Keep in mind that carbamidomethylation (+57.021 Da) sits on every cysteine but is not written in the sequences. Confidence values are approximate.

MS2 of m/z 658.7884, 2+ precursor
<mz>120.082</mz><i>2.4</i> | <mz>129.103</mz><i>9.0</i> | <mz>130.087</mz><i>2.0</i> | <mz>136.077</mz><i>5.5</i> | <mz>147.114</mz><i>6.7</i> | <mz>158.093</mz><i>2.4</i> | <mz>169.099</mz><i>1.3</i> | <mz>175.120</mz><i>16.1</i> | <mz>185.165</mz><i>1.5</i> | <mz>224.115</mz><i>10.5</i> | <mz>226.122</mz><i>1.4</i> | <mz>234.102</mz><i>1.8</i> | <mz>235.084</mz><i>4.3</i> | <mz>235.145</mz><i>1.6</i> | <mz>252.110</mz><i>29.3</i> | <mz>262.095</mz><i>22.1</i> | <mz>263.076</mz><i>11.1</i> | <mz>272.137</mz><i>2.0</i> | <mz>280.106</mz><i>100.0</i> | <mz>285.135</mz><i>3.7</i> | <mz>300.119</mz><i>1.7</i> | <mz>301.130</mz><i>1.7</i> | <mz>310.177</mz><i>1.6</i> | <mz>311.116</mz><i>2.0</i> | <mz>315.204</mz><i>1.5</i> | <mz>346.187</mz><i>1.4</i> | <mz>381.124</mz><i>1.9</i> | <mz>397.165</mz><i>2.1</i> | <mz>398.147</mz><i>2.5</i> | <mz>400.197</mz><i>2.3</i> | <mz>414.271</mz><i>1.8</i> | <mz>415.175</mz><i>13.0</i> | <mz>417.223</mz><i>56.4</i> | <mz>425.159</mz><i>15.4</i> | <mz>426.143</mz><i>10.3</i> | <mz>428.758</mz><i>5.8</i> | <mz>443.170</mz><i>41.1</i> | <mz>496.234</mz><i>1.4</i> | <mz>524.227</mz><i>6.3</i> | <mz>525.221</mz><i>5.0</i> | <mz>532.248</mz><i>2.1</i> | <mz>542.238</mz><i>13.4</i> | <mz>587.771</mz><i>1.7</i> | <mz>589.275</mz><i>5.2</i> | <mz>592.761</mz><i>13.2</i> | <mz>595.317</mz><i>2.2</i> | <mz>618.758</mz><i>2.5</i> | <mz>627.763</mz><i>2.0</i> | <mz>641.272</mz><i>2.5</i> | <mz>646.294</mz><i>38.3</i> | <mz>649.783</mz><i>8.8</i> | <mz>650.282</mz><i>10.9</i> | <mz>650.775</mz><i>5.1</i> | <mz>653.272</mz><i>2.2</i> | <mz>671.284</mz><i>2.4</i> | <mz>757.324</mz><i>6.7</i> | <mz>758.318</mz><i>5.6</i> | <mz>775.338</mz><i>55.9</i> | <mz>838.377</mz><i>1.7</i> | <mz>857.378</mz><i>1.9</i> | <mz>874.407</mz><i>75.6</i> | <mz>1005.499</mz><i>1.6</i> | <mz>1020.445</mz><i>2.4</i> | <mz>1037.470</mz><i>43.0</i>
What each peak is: 175.120 (y(1) +R); 346.187 (y(3) +GN); 417.223 (y(4) +A); 532.248 (y(5) +D); 589.275 (y(6) +G); 646.294 (y(7) +G); 775.338 (y(8) +E); 874.407 (y(9) +V); 1037.470 (y(10) +Y); 587.771 (y(11)++ +H); 280.106 (b(2) +(fo)-NH); 443.170 (b(3) +Y); 542.238 (b(4) +V); 671.284 (b(5) +E); 158.093 (y(1)-NH3); 272.137 (y(2)-NH3); 400.197 (y(4)-NH3); 757.324 (y(8)-H2O); 758.318 (y(8)-NH3); 857.378 (y(9)-NH3); 1020.445 (y(10)-NH3); 262.095 (b(2)-H2O); 263.076 (b(2)-NH3); 425.159 (b(3)-H2O); 426.143 (b(3)-NH3); 524.227 (b(4)-H2O); 653.272 (b(5)-H2O); 252.110 (a(2)); 415.175 (a(3)); 649.783 (p-H2O++); 301.130 (int(HY)); 136.077 (immonium Y); 650.282 (p-H2O++ M+1)
First choice: (fo)-NHYVEGGDAGNR, probability 90%
Mods: formylation on the N-terminus
Formula: C53H77N19O21
Monoisotopic mass: 1315.5541 Da
Matched intensity: 85%
Bond coverage: 10 of 11
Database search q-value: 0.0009
Order not fixed by the main ion series: G10-N11

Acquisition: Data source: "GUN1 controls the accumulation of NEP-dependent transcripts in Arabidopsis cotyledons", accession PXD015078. Sample species: Arabidopsis thaliana. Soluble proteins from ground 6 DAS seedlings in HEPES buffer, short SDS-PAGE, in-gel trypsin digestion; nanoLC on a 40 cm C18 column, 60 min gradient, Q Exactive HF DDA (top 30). Sample details: strain: Col-0; genotype: wild type; material: seedlings (cotyledons); treatment: lincomycin; time: 6 days after sowing; extract: soluble protein fraction. Proteolytic enzyme: trypsin.